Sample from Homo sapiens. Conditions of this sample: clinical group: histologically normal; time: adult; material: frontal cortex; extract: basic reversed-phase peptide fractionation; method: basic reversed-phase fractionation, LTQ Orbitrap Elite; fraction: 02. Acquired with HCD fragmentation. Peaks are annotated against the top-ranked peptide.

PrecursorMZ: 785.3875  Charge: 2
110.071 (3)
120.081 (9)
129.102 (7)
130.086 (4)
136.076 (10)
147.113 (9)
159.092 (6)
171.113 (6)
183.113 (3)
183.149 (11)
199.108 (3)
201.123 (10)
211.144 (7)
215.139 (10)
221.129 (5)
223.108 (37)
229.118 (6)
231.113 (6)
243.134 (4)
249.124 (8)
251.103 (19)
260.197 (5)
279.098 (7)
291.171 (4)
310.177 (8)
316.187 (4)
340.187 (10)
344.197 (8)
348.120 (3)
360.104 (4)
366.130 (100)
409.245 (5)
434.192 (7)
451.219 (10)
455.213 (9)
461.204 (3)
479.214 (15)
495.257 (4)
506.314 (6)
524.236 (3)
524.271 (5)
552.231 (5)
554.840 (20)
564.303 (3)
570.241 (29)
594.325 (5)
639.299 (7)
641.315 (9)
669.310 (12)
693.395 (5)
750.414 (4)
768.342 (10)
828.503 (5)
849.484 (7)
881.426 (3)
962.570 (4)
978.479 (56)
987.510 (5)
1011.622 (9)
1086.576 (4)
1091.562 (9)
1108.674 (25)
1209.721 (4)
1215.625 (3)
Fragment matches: 147.113 = y1, 310.177 = y2, 409.245 = y3, 524.271 = y4, 639.299 = y5, 768.342 = y6, 881.426 = y7, 978.479 = y8, 1091.562 = y9, 251.103 = b2, 366.130 = b3, 479.214 = b4, 129.102 = y1-H2O, 130.086 = y1-NH3, 348.120 = b3-H2O, 461.204 = b4-H2O, 223.108 = a2, 451.219 = a4, 183.149 = internal-LP-CO, 201.123 = internal-DL-CO, 211.144 = internal-LP, 215.139 = internal-IE-CO, 229.118 = internal-DL, 243.134 = internal-IE, 279.098 = internal-YD, 340.187 = internal-PIE, 360.104 = internal-EN[+0.9840]D, 455.213 = internal-PIEN[+0.9840], 570.241 = internal-PIEN[+0.9840]D, 669.310 = internal-PIEN[+0.9840]DV, 136.076 = immonium Y
Sequence: SYDLLPIEN[+0.9840]DVYK (confidence 99%)
Modified residues: deamidation on N9; Elemental formula: C72H108N14O25; Matched intensity: 68%; Observed mass: 1568.760 Da